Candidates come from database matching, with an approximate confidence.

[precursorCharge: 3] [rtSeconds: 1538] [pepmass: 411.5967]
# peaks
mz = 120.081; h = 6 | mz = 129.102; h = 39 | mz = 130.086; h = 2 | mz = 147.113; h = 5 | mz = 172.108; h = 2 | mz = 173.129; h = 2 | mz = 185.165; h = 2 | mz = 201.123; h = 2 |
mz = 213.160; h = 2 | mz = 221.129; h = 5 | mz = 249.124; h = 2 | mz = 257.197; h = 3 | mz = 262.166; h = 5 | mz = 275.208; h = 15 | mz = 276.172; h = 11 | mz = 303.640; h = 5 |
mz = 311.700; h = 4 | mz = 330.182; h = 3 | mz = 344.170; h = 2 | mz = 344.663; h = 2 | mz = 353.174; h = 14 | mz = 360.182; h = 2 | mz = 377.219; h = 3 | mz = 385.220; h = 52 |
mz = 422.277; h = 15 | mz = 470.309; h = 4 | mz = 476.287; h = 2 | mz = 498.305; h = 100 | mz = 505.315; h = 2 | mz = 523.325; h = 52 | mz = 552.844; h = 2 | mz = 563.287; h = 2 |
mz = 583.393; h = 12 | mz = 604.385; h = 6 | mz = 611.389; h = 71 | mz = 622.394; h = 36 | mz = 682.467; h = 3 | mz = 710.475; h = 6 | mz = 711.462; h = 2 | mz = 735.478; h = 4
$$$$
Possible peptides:
#1 RIDLLVTFKK (50%)
#2 RLDLLVTFKK (50%)
The I/L forms fit the peaks equally well.
Peaks accounted for for the first candidate:
F immonium: 120.08
y1-H2O: 129.10
y1-NH3: 130.09
y1: 147.11
VT-CO internal: 173.13
LV-CO internal: 185.17
VT internal: 201.12
LV internal: 213.16
TF-CO internal: 221.13
TF internal: 249.12
y2-H2O: 257.20
y4^2+: 262.17
y2: 275.21
FK internal: 276.17
y5^2+: 311.70
TFK internal: 377.22
b3: 385.22
y3: 422.28
a4: 470.31
VTFK internal: 476.29
b4: 498.31
y4-H2O: 505.32
y4: 523.33
a5: 583.39
y5-H2O: 604.39
b5: 611.39
y5: 622.39
y6: 735.48

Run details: Species listed for the study: Nitratidesulfovibrio vulgaris str. Hildenborough and Methanococcus maripaludis S2. Digest: trypsin. For these measurements the instrument was Orbitrap Exploris 480 and fragmentation was done by HCD.